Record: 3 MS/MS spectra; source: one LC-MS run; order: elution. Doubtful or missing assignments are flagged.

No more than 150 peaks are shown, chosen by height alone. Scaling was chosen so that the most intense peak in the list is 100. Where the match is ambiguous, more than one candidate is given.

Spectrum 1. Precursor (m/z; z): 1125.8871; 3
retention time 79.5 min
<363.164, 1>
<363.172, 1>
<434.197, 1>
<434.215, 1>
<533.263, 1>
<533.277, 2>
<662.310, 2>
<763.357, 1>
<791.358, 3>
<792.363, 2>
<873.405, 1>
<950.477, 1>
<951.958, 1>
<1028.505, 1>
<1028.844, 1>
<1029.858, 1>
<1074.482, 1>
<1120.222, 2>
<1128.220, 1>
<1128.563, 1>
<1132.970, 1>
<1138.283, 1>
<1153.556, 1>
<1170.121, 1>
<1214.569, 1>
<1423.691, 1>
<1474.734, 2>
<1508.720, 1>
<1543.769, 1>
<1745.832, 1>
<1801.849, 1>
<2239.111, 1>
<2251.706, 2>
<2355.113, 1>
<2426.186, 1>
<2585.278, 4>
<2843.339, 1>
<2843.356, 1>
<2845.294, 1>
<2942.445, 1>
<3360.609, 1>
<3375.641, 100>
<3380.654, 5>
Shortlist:
1. YQAAIDEPINASYHVQTPELNAPYIAEMAR (confidence 0.30)
2. YQAAVEEPINASYHVQTPELNAPYIAEMAR (confidence 0.30)
More than one peptide fits the precursor and some of the fragments.
Measured neutral mass: 3374.639 Da
Labelled peaks under the best match:
ion	m/z
b3	363.164
b6	662.310
a7	763.357
b7	791.358
b7 iso1	792.363
y8	950.477
y28+++	1028.844
y13	1474.734
b21	2355.113
y23	2585.278
y26	2942.445
prec	3375.641

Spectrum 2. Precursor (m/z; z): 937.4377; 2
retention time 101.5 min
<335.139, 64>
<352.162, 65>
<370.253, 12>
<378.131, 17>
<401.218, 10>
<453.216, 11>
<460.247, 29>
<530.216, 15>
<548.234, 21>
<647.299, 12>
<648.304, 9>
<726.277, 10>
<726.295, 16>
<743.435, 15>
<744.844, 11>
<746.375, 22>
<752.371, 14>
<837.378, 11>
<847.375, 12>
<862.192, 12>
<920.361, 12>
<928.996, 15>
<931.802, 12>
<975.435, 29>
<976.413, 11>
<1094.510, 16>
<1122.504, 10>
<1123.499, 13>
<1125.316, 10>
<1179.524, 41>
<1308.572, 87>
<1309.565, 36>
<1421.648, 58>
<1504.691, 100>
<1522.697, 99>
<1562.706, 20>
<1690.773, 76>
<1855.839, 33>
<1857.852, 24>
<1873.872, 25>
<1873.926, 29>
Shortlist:
1. DAVFHNYGAFGELTWF (confidence 0.90)
Bond coverage: 7 of 15
Measured neutral mass: 1872.861 Da
Peptide ends: one end was not made by the enzyme
Labelled peaks:
ion	m/z
y2	352.162
int(LTW)	401.218
y3	453.216
y6	752.371
b7	847.375
b9	975.435
a10	1094.510
b10	1122.504
b10 iso1	1123.499
b11	1179.524
b12	1308.572
b12 iso1	1309.565
b13	1421.648
b14-H2O	1504.691
b14	1522.697
b15-H2O	1690.773

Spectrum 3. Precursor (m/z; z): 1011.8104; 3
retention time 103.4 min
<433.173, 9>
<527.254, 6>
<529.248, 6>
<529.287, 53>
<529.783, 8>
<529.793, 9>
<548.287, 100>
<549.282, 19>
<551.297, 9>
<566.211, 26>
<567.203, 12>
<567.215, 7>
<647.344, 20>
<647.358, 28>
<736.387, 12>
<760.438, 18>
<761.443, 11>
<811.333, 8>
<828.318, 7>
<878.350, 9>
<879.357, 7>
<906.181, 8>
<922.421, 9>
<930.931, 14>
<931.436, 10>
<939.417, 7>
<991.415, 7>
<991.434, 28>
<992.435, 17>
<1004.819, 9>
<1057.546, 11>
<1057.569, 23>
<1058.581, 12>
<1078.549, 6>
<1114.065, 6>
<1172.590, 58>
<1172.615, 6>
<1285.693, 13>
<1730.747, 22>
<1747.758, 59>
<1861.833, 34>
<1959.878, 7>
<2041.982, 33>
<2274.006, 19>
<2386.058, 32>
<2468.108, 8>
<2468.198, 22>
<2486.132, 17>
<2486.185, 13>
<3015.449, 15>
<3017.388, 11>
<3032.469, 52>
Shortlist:
1. SFSEDPGSALN[+0.9840]GGDLNWIDPEALVPEFR (confidence 0.60)
2. SFSEDPGSALNGGDLN[+0.9840]WIDPEALVPEFR (confidence 0.20)
The fragments leave the site open.
Measured neutral mass: 3032.409 Da
Labelled peaks under the best match:
ion	m/z
b4-H2O	433.173
y9++	529.287
y9++ iso1	529.783
y9++ iso1	529.793
y4	548.287
b5	566.211
b5 iso1	567.215
y5	647.358
y12++	736.387
y6	760.438
y6 iso1	761.443
b9	878.350
b9 iso1	879.357
b10	991.434
b10 iso1	992.435
y9	1057.569
y9 iso1	1058.581
y19++	1078.549
y20++	1114.065
y10	1172.590
y11	1285.693
b17-H2O	1730.747
b18	1861.833
b22	2274.006
b24-H2O	2468.108
y23	2468.198
b24	2486.132

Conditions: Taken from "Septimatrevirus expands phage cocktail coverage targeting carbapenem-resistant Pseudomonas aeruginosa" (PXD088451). enzyme=trypsin. MS/MS acquired on timsTOF HT.